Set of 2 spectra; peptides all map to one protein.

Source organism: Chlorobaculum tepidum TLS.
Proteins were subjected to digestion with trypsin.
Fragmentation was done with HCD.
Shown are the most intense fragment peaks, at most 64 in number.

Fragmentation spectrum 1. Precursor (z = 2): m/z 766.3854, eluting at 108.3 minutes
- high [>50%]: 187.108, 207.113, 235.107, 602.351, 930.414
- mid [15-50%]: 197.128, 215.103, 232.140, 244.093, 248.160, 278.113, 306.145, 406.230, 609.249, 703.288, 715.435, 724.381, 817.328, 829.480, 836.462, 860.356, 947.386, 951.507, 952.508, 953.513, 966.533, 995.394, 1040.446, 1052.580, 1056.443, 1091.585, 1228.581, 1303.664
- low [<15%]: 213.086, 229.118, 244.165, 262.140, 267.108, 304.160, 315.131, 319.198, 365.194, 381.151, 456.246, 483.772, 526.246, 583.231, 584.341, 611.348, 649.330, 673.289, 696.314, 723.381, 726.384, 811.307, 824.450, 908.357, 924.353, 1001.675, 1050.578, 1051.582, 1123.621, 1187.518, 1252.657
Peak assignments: [(248.160, "y2 +TK"), (319.198, "y3 +A"), (406.230, "y4 +S"), (602.351, "y6 +PV"), (715.435, "y7 +I"), (829.480, "y8 +N"), (966.533, "y9 +H"), (483.772, "y9(2+)"), (649.330, "y12(2+) +AME"), (235.107, "b2 +AY"), (306.145, "b3 +A"), (703.288, "b6 +MEH"), (817.328, "b7 +N"), (930.414, "b8 +I"), (584.341, "y6-18"), (207.113, "a2"), (365.194, "int(HNI)"), (381.151, "int(EHN)"), (456.246, "int(PVSAT)")]
Call: AYAMEHNIPVSATK [very high]

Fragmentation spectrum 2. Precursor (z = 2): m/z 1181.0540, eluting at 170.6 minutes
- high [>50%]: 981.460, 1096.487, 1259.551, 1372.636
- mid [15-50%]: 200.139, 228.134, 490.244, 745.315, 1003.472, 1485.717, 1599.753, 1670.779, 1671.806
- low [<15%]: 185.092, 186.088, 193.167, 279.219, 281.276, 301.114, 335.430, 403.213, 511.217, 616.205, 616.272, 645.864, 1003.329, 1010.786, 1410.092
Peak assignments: [(403.213, "y3 +PMR"), (490.244, "y4 +S"), (981.460, "y8"), (1096.487, "y9 +N[Deamidated]"), (1259.551, "y10 +Y"), (1372.636, "y11 +I"), (1485.717, "y12 +L"), (1599.753, "y13 +N"), (228.134, "b2 +NI"), (511.217, "b5-17"), (745.315, "b7-17"), (200.139, "a2"), (185.092, "int(SP)"), (186.088, "int(GQ)"), (301.114, "int(GQD)")]
Call: NIGQDYANLIYN[Deamidated]GTWFSPMR [very high]

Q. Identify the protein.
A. Argininosuccinate synthase (argG, Q8KDE0).

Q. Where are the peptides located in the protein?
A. AYAMEHNIPVSATK (159-172), NIGQDYANLIYNGTWFSPMR (304-323).

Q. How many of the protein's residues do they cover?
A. covered=34; length=401 residues; coverage=8%